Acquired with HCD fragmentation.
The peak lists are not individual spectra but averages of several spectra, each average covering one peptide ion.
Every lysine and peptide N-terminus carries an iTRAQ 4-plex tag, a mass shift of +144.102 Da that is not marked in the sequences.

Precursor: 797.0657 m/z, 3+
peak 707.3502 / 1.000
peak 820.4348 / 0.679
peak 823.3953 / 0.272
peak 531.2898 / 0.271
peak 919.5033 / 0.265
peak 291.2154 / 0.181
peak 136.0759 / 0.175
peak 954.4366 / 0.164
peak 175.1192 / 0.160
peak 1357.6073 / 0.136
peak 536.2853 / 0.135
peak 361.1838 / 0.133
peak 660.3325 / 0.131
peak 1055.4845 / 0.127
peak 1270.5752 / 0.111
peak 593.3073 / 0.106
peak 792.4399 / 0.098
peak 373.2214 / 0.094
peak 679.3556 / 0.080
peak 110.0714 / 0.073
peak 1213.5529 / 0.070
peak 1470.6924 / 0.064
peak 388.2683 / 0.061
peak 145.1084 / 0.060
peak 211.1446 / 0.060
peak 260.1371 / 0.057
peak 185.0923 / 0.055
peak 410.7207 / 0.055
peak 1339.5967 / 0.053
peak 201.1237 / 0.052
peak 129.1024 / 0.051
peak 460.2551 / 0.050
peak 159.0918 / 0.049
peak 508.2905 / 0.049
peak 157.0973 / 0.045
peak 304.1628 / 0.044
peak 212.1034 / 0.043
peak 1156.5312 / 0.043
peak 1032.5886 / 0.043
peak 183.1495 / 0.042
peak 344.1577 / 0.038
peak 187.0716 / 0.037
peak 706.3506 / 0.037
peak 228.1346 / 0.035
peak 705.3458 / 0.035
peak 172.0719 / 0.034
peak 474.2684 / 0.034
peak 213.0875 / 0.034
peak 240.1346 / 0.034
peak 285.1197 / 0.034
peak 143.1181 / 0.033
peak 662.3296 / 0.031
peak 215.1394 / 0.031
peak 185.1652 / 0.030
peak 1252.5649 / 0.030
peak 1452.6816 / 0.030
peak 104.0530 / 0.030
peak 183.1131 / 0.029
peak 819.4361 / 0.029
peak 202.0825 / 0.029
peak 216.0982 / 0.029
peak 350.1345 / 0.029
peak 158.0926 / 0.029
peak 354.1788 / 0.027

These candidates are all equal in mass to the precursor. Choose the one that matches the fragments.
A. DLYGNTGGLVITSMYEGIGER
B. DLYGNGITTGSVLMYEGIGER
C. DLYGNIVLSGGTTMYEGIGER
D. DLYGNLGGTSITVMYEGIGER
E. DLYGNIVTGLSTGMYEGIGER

Pick C, DLYGNIVLSGGTTMYEGIGER. Matched ions (b and y): 13 for A, 14 for B, 22 for C, 14 for D and 16 for E.

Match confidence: 0.99
Peak identities: 175.1192 y1, 304.1628 y2, 361.1838 y3, 474.2684 y4, 531.2898 y5, 660.3325 y6, 823.3953 y7, 954.4366 y8, 1055.4845 y9, 1156.5312 y10, 1213.5529 y11, 1270.5752 y12, 1357.6073 y13, 1470.6924 y14, 260.1371 b1, 373.2214 b2, 536.2853 b3, 593.3073 b4, 707.3502 b5, 820.4348 b6, 919.5033 b7, 1032.5886 b8, 158.0926 y1-NH3, 344.1577 y3-NH3, 1252.5649 y12-H2O, 1339.5967 y13-H2O, 1452.6816 y14-H2O, 508.2905 a3, 679.3556 a5, 792.4399 a6, 172.0719 int(GN), 183.1131 int(LS-H2O), 187.0716 int(EG), 201.1237 int(LS), 202.0825 int(SGG), 216.0982 int(GGT), 228.1346 int(NI), 350.1345 int(YEG), 104.0530 immonium M, 136.0759 immonium Y, 145.1084 whole tag